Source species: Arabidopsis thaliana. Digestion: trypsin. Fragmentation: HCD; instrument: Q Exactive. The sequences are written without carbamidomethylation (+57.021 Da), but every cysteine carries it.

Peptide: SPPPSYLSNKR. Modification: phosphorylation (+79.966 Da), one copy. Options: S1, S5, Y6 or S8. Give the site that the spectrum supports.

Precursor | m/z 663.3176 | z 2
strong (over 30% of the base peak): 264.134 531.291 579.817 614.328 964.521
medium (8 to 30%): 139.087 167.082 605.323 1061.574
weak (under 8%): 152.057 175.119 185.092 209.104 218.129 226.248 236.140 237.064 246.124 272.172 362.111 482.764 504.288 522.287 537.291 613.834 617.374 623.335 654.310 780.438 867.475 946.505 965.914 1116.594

Localization to S1 is in line with y9^2 at 531.291, y10^2 at 579.817 and y8 at 964.521; localization to S5 is not. The observation of y9^2 at 531.291, y10^2 at 579.817 and y8 at 964.521 is consistent with S1 and inconsistent with Y6. What is seen for y9^2 at 531.291, y10^2 at 579.817 and y8 at 964.521 fits S1 and does not fit S8. The site is S1, that is, S(ph)PPPSYLSNKR.

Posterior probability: 99%
Fragment annotation:
ion	m/z
y1	175.119
y4	504.288
y5	617.374
y6	780.438
y7	867.475
y8	964.521
y8^2	482.764
y9	1061.574
y9^2	531.291
y10^2	579.817
b3	362.111
y8-18	946.505
y9-18^2	522.287
b2-98	167.082
b3-98	264.134
a2	237.064
parent-98^2	614.328
parent-18^2	654.310
internal-PS	185.092